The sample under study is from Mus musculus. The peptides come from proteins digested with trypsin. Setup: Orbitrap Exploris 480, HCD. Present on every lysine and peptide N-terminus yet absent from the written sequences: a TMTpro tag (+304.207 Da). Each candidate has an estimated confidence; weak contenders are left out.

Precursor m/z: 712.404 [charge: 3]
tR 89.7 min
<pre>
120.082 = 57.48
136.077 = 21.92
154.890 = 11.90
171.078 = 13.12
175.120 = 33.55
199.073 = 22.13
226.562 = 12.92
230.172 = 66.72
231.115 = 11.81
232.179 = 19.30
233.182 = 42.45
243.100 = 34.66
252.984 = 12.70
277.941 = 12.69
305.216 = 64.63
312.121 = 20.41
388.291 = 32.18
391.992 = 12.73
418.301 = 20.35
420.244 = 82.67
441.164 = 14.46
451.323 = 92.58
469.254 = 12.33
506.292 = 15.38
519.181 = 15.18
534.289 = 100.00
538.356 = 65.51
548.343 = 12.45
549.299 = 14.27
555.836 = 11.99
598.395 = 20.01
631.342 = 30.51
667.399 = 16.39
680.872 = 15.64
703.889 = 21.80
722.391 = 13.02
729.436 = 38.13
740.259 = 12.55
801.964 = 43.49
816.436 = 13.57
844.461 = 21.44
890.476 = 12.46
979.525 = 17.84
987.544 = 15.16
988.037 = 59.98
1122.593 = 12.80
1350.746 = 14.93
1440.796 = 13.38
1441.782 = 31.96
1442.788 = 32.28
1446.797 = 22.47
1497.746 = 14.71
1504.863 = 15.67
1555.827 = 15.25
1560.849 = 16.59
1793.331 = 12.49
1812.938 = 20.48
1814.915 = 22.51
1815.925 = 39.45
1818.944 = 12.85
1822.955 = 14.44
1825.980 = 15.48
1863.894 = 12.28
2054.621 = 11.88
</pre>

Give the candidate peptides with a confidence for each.
DNPPMKDMFK (0.99)

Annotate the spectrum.
120.082,imm(F)
305.216,intact tag
420.244,b1
451.323,y1
506.292,a2
534.289,b2
598.395,y2
631.342,b3
703.889,b7++
729.436,y3
844.461,y4
1504.863,y7

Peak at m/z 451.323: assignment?
The identity of the m/z 451.323 peak is y1: the last residue (K), charge 1+.